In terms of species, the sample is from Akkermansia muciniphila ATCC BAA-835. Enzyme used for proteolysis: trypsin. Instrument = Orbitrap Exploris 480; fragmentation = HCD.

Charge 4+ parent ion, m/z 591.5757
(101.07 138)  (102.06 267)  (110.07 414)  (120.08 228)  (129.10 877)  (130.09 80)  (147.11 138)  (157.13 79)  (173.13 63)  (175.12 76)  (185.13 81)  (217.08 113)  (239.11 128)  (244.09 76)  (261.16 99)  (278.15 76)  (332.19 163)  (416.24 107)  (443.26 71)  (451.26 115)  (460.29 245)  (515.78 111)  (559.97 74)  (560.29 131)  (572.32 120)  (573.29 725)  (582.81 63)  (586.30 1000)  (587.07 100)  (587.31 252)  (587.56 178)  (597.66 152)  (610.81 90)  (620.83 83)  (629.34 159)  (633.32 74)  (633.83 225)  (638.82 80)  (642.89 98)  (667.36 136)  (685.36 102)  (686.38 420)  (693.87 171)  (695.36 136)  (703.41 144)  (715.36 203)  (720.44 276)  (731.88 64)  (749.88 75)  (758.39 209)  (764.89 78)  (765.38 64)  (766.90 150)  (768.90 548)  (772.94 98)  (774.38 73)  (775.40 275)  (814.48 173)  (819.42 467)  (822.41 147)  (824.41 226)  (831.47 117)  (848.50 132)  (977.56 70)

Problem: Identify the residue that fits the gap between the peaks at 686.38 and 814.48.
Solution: With a residue mass of 128.09, lysine (K) matches the gap of 128.10.

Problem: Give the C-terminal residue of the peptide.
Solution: It is lysine (K).

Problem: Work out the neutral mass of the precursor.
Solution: Multiplying (m/z − 1.00728) by 4 gives a neutral mass of 2362.274 Da.

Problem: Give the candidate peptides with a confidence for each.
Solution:
1. SLRTDLKSELNEEQFIKANK	90%

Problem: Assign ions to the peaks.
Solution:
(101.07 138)[Q immonium]  (102.06 267)[E immonium]  (110.07 414)[unassigned]  (120.08 228)[F immonium]  (129.10 877)[y1-H2O]  (130.09 80)[y1-NH3]  (147.11 138)[y1]  (157.13 79)[unassigned]  (173.13 63)[a2]  (175.12 76)[unassigned]  (185.13 81)[unassigned]  (217.08 113)[int. TD]  (239.11 128)[unassigned]  (244.09 76)[int. NE]  (261.16 99)[y2]  (278.15 76)[unassigned]  (332.19 163)[y3]  (416.24 107)[y7-NH3++]  (443.26 71)[y4-NH3]  (451.26 115)[b8++]  (460.29 245)[y4]  (515.78 111)[b9++]  (559.97 74)[y14+++]  (560.29 131)[unassigned]  (572.32 120)[b10++]  (573.29 725)[b5]  (582.81 63)[unassigned]  (586.30 1000)[unassigned]  (587.07 100)[precursor-H2O++++]  (587.31 252)[precursor-NH3++++]  (587.56 178)[precursor-NH3++++ iso1]  (597.66 152)[y15+++]  (610.81 90)[y10++]  (620.83 83)[b11-NH3++]  (629.34 159)[b11++]  (633.32 74)[unassigned]  (633.83 225)[unassigned]  (638.82 80)[unassigned]  (642.89 98)[unassigned]  (667.36 136)[y11++]  (685.36 102)[b12-NH3++]  (686.38 420)[b6]  (693.87 171)[b12++]  (695.36 136)[unassigned]  (703.41 144)[y6-NH3]  (715.36 203)[unassigned]  (720.44 276)[y6]  (731.88 64)[y12++]  (749.88 75)[unassigned]  (758.39 209)[b13++]  (764.89 78)[unassigned]  (765.38 64)[unassigned]  (766.90 150)[unassigned]  (768.90 548)[unassigned]  (772.94 98)[unassigned]  (774.38 73)[unassigned]  (775.40 275)[y13++]  (814.48 173)[b7]  (819.42 467)[unassigned]  (822.41 147)[b14++]  (824.41 226)[unassigned]  (831.47 117)[y7-NH3]  (848.50 132)[y7]  (977.56 70)[y8]

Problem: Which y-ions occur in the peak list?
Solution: y1, y2, y3, y4, y6, y7, y8, y10, y11, y12, y13, y14 and y15.